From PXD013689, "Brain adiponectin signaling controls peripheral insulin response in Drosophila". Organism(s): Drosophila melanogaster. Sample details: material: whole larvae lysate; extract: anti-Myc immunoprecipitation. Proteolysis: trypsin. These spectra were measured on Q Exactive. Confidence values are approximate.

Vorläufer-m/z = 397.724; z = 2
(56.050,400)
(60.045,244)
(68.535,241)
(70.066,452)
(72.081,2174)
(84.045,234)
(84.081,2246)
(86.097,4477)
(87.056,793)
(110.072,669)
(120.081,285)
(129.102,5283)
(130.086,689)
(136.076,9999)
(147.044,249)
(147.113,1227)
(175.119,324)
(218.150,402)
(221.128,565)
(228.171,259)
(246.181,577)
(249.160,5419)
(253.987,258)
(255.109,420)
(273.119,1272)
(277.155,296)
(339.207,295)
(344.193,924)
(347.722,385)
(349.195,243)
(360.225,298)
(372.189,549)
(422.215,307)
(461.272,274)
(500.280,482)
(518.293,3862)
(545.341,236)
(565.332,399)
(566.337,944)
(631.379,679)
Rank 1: YIGTNVK (confident, 99%)
PTMs: none
Formula: C36H59N9O11
Matched intensity: 84%
Backbone bonds with an ion: 6 of 6
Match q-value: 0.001
Protein: 60S ribosome subunit biogenesis protein NIP7 homolog (anon-WO0118547.410, Q9VC28)
Organism: Drosophila melanogaster
Order not shown by the fragments: none
Matched peaks: y1 at 147.113, y2 at 246.181, y3 at 360.225, y4 at 461.272, y5 at 518.293, y6 at 631.379, b2 at 277.155, y1-H2O at 129.102, y1-NH3 at 130.086, y2-H2O at 228.171, y5-H2O at 500.280, a2 at 249.160, internal GTN-H2O at 255.109, internal GTN at 273.119, internal GTNV at 372.189, immonium V at 72.081, immonium K-NH3 at 84.081, immonium L/I at 86.097, immonium N at 87.056, immonium Y at 136.076